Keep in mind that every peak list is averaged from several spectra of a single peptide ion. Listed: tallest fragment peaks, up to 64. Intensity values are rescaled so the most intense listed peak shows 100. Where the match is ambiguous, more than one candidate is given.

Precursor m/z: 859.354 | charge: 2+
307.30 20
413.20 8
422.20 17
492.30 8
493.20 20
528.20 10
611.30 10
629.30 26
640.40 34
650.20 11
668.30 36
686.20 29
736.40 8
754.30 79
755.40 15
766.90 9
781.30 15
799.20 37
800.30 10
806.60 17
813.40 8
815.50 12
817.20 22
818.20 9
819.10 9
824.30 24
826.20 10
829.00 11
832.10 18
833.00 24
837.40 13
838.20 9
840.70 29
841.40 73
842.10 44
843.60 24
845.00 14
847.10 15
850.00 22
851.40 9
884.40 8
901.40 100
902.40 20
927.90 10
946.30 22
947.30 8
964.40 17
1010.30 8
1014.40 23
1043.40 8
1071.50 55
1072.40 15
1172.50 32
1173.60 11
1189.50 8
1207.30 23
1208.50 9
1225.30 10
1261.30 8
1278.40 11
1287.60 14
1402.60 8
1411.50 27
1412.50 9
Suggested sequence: EGEDDTGLFNFADC(+57.02)K (confident, 99%)
Calculated mass: 1716.6937 Da; Intensity explained: 51%; Backbone bonds with an ion: 11 of 14; Organism: Schizosaccharomyces pombe; Order not shown by the fragments: E1-E3, C14-K15
Matched peaks:
413.20 b4-H2O
422.20 y3
493.20 y4
528.20 b5-H2O
640.40 y5
686.20 b7-H2O
754.30 y6
755.40 y6+i
799.20 b8-H2O
800.30 b8-H2O+i
817.20 b8
818.20 b8+i
901.40 y7
902.40 y7+i
946.30 b9-H2O
947.30 b9-H2O+i
964.40 b9
1014.40 y8
1071.50 y9
1072.40 y9+i
1172.50 y10
1173.60 y10+i
1287.60 y11
1402.60 y12
1411.50 b13
1412.50 b13+i

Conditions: The sample is from Schizosaccharomyces pombe. Peptide fragmentation: CID. Fragments were measured at unit resolution, so match them within 0.5 m/z.